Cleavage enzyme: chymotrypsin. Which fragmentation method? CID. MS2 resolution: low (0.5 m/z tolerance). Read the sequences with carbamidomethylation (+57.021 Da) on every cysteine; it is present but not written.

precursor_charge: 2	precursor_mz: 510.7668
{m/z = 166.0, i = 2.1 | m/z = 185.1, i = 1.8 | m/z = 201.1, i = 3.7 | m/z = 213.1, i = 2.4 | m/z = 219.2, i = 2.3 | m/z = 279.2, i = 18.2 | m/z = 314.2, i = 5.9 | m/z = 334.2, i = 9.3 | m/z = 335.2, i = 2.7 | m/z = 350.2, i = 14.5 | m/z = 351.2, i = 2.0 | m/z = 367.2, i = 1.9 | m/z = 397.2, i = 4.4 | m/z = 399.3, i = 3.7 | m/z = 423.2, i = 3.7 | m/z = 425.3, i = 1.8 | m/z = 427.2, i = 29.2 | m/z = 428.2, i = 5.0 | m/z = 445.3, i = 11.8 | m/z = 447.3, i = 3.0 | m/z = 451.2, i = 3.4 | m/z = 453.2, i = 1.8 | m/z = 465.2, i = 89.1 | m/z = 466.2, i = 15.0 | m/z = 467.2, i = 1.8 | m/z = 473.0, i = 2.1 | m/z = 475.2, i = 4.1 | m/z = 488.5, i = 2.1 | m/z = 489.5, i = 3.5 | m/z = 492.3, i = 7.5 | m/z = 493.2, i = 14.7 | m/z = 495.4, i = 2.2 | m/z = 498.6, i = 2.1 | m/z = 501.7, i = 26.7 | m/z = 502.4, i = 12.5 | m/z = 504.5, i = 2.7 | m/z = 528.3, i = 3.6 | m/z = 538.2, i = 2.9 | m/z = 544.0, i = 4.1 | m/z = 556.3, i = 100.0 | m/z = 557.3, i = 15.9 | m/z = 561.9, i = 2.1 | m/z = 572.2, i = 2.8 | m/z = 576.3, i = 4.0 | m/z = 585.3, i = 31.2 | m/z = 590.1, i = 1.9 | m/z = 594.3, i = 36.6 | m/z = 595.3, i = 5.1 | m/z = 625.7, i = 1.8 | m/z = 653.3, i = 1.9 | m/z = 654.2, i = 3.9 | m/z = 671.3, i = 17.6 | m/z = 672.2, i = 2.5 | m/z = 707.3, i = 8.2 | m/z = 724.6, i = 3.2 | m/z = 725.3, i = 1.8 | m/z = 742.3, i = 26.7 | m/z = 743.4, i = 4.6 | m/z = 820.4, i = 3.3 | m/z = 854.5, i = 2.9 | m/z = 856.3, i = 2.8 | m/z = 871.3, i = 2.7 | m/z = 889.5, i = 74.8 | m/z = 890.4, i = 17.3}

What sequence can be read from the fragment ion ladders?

Given a precursor m/z of 510.7668 and a charge of 2+, the neutral mass equals 1019.519 Da.

y ions read from the C-terminal end; the starting point is water plus a proton (19.018):
y2 279.2: +260.2 = perhaps E + M, or F + L/I, or L/I + M(+15.99), or P + Y (order unknown)
y3 350.2: +71.0 = A
y4 465.2: +115.0 = D
y5 594.3: +129.1 = E
y6 707.3: +113.0 = L/I
y7 820.4: +113.1 = L/I
Subtract the last y ion from the whole peptide (MH+): 200.1 = perhaps A + E, or L/I + S, or T + V (order unknown)

b ions in order from the N-terminus, measured from a proton (1.007):
b2 201.1: +200.1 = perhaps A + E, or L/I + S, or T + V (order unknown)
b3 314.2: +113.1 = L/I
b4 427.2: +113.0 = L/I
b5 556.3: +129.1 = E
b6 671.3: +115.0 = D
b7 742.3: +71.0 = A
b8 889.5: +147.2 = F
From the end of the b ladder to the whole peptide (MH+, less water): 113.0 = L/I

Sequence with mass gaps: <gap 200.1>LLEDAFL. L stands for leucine or isoleucine, which have the same mass.

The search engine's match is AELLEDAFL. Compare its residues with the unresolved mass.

200.1 Da is AE, whose residues add up to 200.080.
Peptide mass: 1019.518 Da (calculated).

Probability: 0.99
Assigned peaks: 201.1 -> b2; 279.2 -> y2; 314.2 -> b3; 350.2 -> y3; 351.2 -> y3 isotope; 399.3 -> a4; 427.2 -> b4; 428.2 -> b4 isotope; 447.3 -> y4-H2O; 465.2 -> y4; 466.2 -> y4 isotope; 501.7 -> precursor-H2O^2+; 528.3 -> a5; 538.2 -> b5-H2O; 556.3 -> b5; 557.3 -> b5 isotope; 576.3 -> y5-H2O; 594.3 -> y5; 595.3 -> y5 isotope; 653.3 -> b6-H2O; 671.3 -> b6; 672.2 -> b6 isotope; 707.3 -> y6; 742.3 -> b7; 743.4 -> b7 isotope; 820.4 -> y7; 871.3 -> b8-H2O; 889.5 -> b8; 890.4 -> b8 isotope